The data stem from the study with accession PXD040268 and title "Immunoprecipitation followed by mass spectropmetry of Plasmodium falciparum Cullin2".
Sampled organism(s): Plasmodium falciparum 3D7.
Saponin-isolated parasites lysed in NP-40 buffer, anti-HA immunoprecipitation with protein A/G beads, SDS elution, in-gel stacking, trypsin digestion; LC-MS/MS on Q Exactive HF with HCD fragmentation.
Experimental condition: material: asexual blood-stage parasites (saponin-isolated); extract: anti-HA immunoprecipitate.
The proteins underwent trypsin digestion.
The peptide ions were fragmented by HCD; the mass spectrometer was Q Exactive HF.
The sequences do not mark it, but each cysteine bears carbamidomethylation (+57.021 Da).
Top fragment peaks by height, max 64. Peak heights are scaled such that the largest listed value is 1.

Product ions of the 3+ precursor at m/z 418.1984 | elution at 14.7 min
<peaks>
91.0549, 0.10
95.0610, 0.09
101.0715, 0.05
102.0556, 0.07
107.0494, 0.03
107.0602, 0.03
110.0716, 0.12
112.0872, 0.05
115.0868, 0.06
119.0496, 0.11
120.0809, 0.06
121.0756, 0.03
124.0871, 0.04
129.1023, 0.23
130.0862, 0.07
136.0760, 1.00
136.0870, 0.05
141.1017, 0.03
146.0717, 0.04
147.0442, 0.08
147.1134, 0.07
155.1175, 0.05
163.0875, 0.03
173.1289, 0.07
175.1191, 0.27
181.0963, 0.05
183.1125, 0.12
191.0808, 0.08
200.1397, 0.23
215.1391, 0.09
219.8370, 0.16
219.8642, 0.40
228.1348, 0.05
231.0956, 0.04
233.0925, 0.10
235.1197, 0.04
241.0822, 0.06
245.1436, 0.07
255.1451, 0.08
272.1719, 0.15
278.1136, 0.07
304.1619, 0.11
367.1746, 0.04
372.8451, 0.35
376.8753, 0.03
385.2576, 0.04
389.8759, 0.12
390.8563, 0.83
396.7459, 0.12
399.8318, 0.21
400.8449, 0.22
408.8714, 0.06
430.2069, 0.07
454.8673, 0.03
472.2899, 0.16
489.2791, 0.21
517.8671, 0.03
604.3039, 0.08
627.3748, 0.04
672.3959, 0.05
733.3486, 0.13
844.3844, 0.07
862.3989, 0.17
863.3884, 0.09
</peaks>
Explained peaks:
175.1191 → y1 +R
304.1619 → y2 +E
489.2791 → y4 +GK
245.1436 → y4++
604.3039 → y5 +D
733.3486 → y6 +E
367.1746 → y6++
862.3989 → y7 +E
278.1136 → b2 +YN
844.3844 → y7-H2O
102.0556 → imm(E)
112.0872 → imm(R-NH3)
136.0760 → imm(Y)
Top hit: YNIEEDGKER
Assignment confidence: 99%
Modifications: none
Chemical formula: C52H81N15O21
Monoisotopic mass: 1251.5731 Da
Error: +0.2 ppm
Intensity explained: 30%
Bond coverage: 7 of 9
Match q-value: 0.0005
From protein: Exported protein 3 (PF3D7_1024800, Q8IJF6)
Position in protein: 387-396
Protein's organism: Plasmodium falciparum
Neutral mass: 1251.573 Da
Order taken from the database: Y1-N2, G7-K8